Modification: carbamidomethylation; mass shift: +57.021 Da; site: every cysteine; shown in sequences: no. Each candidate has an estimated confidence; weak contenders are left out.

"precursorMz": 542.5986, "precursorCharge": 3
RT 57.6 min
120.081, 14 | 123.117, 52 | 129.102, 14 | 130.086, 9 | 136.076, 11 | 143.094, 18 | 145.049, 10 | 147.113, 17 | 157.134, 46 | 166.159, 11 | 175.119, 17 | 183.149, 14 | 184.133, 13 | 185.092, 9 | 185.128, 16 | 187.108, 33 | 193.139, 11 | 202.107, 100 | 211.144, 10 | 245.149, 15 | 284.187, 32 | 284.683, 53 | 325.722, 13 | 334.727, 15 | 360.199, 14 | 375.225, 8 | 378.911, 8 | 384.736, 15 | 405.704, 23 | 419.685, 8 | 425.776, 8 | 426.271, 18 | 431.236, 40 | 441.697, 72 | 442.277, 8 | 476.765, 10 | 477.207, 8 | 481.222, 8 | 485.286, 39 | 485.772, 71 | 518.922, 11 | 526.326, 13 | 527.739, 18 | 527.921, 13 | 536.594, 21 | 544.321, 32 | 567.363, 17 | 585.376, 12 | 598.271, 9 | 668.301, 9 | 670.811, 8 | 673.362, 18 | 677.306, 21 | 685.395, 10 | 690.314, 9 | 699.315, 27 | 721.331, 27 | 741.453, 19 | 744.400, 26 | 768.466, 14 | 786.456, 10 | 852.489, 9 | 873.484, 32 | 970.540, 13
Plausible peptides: {"ALTTQLTDAELAQGR and a calcium ion in place of two protons (+37.947 Da), position not fixed by the fragments": 0.90}
From protein: NAD-dependent malic enzyme, mitochondrial (Me2, Q99KE1)
Location: 497-511
Species: Mus musculus
Precursor neutral mass: 1624.774 Da
Identified fragments:
157.134 → a2+
431.236 → y4+
544.321 → y5+
721.331 → y13++
744.400 → y7+
536.594 → p-H2O+++
673.362 → y6+
175.119 → y1+
185.128 → b2+
360.199 → y3+
518.922 → y14+++
670.811 → y12++
481.222 → y13+++

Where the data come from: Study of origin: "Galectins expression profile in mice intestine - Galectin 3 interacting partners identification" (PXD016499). The sample derives from Mus musculus. Experimental condition: strain: C57BL/6; material: jejunum enterocytes. Digestion: trypsin. Fragmentation: HCD.